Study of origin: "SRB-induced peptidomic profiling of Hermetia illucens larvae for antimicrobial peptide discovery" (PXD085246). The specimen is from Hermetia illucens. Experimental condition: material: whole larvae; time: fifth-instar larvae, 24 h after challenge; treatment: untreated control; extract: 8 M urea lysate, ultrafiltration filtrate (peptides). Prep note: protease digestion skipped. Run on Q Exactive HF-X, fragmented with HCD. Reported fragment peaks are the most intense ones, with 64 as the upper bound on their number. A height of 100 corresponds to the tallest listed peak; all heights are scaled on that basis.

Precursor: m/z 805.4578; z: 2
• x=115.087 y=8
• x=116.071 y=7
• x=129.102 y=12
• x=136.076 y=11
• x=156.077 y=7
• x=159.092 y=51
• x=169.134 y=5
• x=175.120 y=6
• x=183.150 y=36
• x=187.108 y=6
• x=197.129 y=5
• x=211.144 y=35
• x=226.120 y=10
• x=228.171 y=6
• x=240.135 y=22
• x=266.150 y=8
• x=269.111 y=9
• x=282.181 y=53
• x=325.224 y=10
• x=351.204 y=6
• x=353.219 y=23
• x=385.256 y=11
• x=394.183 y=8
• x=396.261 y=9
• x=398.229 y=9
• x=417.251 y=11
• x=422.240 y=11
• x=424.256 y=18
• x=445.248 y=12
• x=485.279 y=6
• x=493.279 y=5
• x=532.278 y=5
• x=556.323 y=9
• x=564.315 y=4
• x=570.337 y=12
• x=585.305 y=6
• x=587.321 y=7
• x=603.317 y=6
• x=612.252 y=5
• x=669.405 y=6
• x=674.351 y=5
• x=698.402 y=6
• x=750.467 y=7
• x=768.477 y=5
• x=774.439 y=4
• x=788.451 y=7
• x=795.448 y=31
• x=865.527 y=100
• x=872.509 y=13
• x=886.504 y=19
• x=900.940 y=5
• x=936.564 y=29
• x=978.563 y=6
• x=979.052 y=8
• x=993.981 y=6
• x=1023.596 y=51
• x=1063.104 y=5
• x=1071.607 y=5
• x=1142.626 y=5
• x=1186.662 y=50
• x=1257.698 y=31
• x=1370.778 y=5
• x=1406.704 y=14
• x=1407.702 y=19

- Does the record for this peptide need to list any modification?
  Negative.

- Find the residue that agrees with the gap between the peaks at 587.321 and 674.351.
  Delta = 87.030; match: serine (S) (residue mass 87.032).

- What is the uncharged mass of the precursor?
  The m/z less the proton mass (1.00728), all multiplied by 2, is 1608.901 Da.

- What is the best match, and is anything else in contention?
  AAPLAYSAPVLAARAAP (0.99)

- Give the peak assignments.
  116.071,y1
187.108,y2
485.279,y5
556.323,y6
669.405,y7
768.477,y8
865.527,y9
936.564,y10
1023.596,y11
1186.662,y12
1257.698,y13
1370.778,y14
240.135,b3
353.219,b4
424.256,b5
587.321,b6
674.351,b7
115.087,a2
325.224,a4
396.261,a5
169.134,internal-PV-CO
183.150,internal-PL-CO
197.129,internal-PV
211.144,internal-PL
282.181,internal-APL
445.248,internal-PLAY
532.278,internal-PLAYS
603.317,internal-PLAYSA
136.076,imm(Y)

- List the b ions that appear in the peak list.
  b3, b4, b5, b6 and b7.

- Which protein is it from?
  Larval cuticle protein A2B (HERILL_LOCUS6310, A0A7R8YT67), residues 59 to 75.

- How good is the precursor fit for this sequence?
  From the calculated m/z, 805.4567, an error of +1.4 ppm follows.